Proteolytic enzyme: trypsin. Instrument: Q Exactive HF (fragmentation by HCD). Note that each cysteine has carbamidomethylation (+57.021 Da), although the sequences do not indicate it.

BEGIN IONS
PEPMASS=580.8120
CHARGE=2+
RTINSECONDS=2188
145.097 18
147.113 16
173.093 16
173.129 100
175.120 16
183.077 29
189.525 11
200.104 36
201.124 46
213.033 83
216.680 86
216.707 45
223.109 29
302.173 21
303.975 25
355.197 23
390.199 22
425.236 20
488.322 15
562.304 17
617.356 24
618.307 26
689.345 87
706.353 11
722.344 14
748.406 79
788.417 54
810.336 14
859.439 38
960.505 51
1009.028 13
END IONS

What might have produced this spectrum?
SITAVAEVNEK
ID confidence: confident

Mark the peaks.
* 145.097 = internal TA-CO
* 147.113 = y1+
* 173.093 = internal TA
* 173.129 = a2+
* 201.124 = b2+
* 302.173 = b3+
* 355.197 = b4-H2O+
* 390.199 = y3+
* 618.307 = y5+
* 689.345 = y6+
* 788.417 = y7+
* 859.439 = y8+
* 960.505 = y9+

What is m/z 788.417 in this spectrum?
The ion y7+ gives the peak at m/z 788.417; it corresponds to the last 7 residues (VAEVNEK), charge 1+.